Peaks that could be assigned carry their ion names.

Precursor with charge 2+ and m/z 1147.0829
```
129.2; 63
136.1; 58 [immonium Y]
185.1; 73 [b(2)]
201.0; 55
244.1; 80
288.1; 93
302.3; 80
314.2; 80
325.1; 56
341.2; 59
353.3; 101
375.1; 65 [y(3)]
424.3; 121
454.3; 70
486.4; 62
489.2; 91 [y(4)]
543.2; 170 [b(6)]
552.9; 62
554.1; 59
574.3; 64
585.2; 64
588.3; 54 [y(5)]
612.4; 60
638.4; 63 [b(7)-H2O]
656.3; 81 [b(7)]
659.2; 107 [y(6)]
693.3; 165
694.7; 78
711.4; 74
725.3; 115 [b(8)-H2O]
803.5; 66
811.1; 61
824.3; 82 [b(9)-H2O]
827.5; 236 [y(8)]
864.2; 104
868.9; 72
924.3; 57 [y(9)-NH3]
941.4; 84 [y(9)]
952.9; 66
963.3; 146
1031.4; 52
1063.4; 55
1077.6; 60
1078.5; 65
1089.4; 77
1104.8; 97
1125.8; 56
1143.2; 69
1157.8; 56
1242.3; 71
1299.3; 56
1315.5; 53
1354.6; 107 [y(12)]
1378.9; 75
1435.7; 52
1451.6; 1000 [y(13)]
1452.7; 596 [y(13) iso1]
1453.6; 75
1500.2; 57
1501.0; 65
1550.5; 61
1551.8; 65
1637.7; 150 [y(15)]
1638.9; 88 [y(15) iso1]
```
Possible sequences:
1. ALAETGISVPSYYNPAAVNPMK [99%]
Chemical formula: C103H161N25O32S
Precursor error: +2.3 ppm
Intensity explained: 50%
Cleavages seen: 11 of 21
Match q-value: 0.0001
Precursor neutral mass: 2292.151 Da
Residues whose order the peaks leave open: A1-L2, A3-G6, S8-V9, S11-Y13, P15-A16, P20-K22

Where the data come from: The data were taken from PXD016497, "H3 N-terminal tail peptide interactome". Origin (species): Xenopus laevis. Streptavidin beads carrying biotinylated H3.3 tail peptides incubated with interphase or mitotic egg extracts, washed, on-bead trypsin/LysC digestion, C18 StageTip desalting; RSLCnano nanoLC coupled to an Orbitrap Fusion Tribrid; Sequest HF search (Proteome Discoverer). Sample conditions: material: egg extract; extract: biotinylated H3.3 N-terminal tail peptide pull-down, streptavidin beads. The digestion used trypsin. Acquired with HCD fragmentation. Fragment m/z values are accurate only to about 0.5.